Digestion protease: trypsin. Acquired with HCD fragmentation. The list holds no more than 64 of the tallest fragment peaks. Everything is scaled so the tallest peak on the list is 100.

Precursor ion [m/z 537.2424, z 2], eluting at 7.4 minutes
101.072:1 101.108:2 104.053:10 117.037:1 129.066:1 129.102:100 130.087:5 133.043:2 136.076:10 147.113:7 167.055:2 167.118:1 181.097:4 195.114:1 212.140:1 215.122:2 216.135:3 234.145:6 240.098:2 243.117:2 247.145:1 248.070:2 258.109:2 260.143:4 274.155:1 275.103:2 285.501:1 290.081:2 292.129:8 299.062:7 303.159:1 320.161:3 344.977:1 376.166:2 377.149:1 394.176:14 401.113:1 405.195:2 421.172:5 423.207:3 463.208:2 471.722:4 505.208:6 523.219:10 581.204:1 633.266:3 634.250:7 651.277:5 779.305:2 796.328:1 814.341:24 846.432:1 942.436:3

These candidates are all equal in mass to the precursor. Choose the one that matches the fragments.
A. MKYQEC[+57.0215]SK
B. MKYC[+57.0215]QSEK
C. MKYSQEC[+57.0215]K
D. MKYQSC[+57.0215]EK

Option A, MKYQEC[+57.0215]SK. Matched b and y ions per candidate: 10 for A, 7 for B, 7 for C and 8 for D.

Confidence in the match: very strong
Assignments:
| m/z | ion |
|---|---|
| 147.113 | y1 +K |
| 234.145 | y2 +S |
| 394.176 | y3 +C[+57.0215] |
| 523.219 | y4 +E |
| 651.277 | y5 +Q |
| 814.341 | y6 +Y |
| 942.436 | y7 +K |
| 471.722 | y7(2+) |
| 260.143 | b2 +MK |
| 423.207 | b3 +Y |
| 129.102 | y1-H2O |
| 130.087 | y1-NH3 |
| 216.135 | y2-H2O |
| 376.166 | y3-H2O |
| 377.149 | y3-NH3 |
| 505.208 | y4-H2O |
| 633.266 | y5-H2O |
| 634.250 | y5-NH3 |
| 796.328 | y6-H2O |
| 463.208 | y7-NH3(2+) |
| 243.117 | b2-NH3 |
| 405.195 | b3-H2O |
| 240.098 | internal-QE-H2O |
| 248.070 | internal-C[+57.0215]S |
| 258.109 | internal-QE |
| 290.081 | internal-EC[+57.0215] |
| 292.129 | internal-YQ |
| 421.172 | internal-YQE |
| 581.204 | internal-YQEC[+57.0215] |
| 101.072 | immonium Q |
| 101.108 | immonium K |
| 104.053 | immonium M |
| 133.043 | immonium C(cam) |
| 136.076 | immonium Y |